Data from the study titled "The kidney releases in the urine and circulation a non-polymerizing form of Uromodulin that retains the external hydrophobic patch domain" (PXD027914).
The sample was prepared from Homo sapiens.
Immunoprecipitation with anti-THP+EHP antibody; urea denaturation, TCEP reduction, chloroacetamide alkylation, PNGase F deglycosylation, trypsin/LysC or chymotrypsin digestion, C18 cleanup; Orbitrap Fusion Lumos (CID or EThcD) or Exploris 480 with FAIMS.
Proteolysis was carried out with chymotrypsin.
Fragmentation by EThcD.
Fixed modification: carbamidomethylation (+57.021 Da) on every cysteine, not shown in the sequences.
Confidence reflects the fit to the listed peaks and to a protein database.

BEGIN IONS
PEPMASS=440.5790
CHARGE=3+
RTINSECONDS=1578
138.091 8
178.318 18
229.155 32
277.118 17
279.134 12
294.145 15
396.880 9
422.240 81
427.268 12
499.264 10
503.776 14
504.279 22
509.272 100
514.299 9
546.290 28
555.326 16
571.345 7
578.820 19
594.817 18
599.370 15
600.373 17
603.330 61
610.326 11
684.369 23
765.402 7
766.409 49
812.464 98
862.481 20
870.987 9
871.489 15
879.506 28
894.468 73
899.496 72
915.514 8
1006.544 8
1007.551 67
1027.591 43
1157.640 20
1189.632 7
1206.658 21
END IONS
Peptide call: FEKSKEQLTPL
Posterior probability: 0.99
Precursor error: +1.4 ppm | Matched intensity: 81% | Backbone bonds with an ion: 10 of 10 | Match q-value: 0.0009 | From protein: Apolipoprotein A-II (APOA2, P02652) | Stretches of unproven order: none
Ion assignments: y2+ 229.155, b2+ 277.118, c2+ 294.145, c3+ 422.240, z4+ 427.268, c8++ 504.279, c4+ 509.272, z9++ 514.299, b9++ 546.290, z5+ 555.326, y5+ 571.345, z10++ 578.820, b10++ 594.817, c10++ 603.330, z6+ 684.369, c6-H+ 765.402, c6+ 766.409, z7+ 812.464, c7+ 894.468, z8+ 899.496, y8+ 915.514, c8-H+ 1006.544, c8+ 1007.551, z9+ 1027.591, z10+H+ 1157.640